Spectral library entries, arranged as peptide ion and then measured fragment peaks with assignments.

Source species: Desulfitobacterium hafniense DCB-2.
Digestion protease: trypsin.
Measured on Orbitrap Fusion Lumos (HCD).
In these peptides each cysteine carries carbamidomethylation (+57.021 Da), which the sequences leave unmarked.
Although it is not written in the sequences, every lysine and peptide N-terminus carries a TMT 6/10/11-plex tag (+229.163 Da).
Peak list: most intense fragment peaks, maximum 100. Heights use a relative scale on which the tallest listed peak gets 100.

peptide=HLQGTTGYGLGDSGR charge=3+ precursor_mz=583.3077
101.072	8	imm Q
110.072	13	imm H
113.072	3	?
115.088	3	?
116.072	3	?
136.077	64	imm Y
141.067	3	internal GT-H2O
143.119	11	internal GL-CO
158.094	16	y_1-NH3
159.078	6	internal GT
167.083	3	?
169.062	3	?
170.122	4	?
171.114	5	internal GL
173.151	5	?
175.120	22	y_1
176.161	5	?
178.251	9	?
184.120	4	b_1^2
185.094	6	?
193.099	13	internal GY-CO
196.110	3	?
198.089	4	?
215.116	7	y_2-NH3
221.094	6	internal GY
224.105	8	?
230.172	35	intact tag
230.179	3	?
232.142	5	y_2
240.662	4	b_2^2
242.116	10	?
249.176	16	?
260.090	3	internal GDS
269.127	3	?
278.116	8	internal GYG
290.695	11	?
299.138	4	?
302.148	9	y_3-NH3
304.692	23	b_3^2
319.175	92	y_3
333.203	21	b_4^2
335.138	3	?
339.237	19	a_1
343.164	3	internal GLGD
360.725	5	?
361.217	3	?
361.715	4	?
366.209	6	?
367.233	100	b_1
369.730	3	?
374.722	17	b_5-H2O^2
376.280	3	?
383.728	4	b_5^2
384.258	3	?
403.234	7	?
407.728	5	?
416.241	15	?
417.176	4	y_4-NH3
425.246	5	b_6-H2O^2
426.296	3	?
430.754	4	?
434.203	8	y_4
440.749	3	?
444.752	5	?
452.322	7	a_2
453.757	10	b_7-H2O^2
463.264	3	?
474.198	8	y_5-NH3
479.333	3	?
480.318	57	b_2
491.225	55	y_5
497.345	4	?
539.381	3	?
551.842	14	?
580.383	6	a_3
602.377	5	?
604.310	18	y_6
608.377	31	b_3
626.295	4	y_13-NH3^2
644.305	6	y_7-NH3
648.373	3	b_4-NH3
658.311	3	?
661.332	78	y_7
665.399	20	b_4
722.421	5	?
738.453	6	a_5
748.436	8	b_5-H2O
766.447	8	b_5
814.457	3	?
824.396	19	y_8
864.396	3	y_9-NH3
867.497	4	b_6
880.491	4	?
881.418	35	y_9
906.507	5	b_7-H2O
924.518	13	b_7
982.466	17	y_10
1084.516	3	?
1140.536	6	y_12
1141.539	6	y_12 isotope
Probability correct: 0.99

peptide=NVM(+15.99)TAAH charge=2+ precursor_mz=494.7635
100.113	2	?
110.072	50	imm H
116.072	2	?
146.083	2	?
156.078	100	y_1
166.063	2	?
173.130	2	?
175.121	1	?
178.249	3	?
178.256	2	?
181.110	3	?
192.079	2	?
209.105	7	y_2-H2O
227.116	16	y_2
230.173	10	intact tag
245.184	10	?
249.668	1	?
273.215	2	?
282.135	1	?
291.187	2	?
295.665	4	?
298.154	3	y_3
304.854	5	?
305.185	3	?
306.850	7	?
314.190	2	?
316.221	5	a_1
323.187	2	?
337.184	3	?
344.217	15	b_1
346.190	2	?
382.177	1	?
383.183	1	?
415.291	24	a_2
443.286	28	b_2
462.763	8	parent-CH4SO^2
482.240	1	y_5-CH4SO
526.324	12	b_3-CH4SO
555.314	1	?
583.345	4	?
590.322	11	b_3
599.377	5	?
609.362	6	?
626.391	1	?
627.372	22	b_4-CH4SO
647.344	3	?
654.382	2	?
663.376	4	a_4
670.414	9	?
673.360	3	b_4-H2O
680.399	5	?
691.371	12	b_4
698.410	30	b_5-CH4SO
734.412	4	a_5
741.452	6	?
744.397	2	b_5-H2O
747.383	1	?
762.408	10	b_5
769.447	16	b_6-CH4SO
787.457	2	?
805.451	2	a_6
833.447	4	b_6
Probability correct: 0.99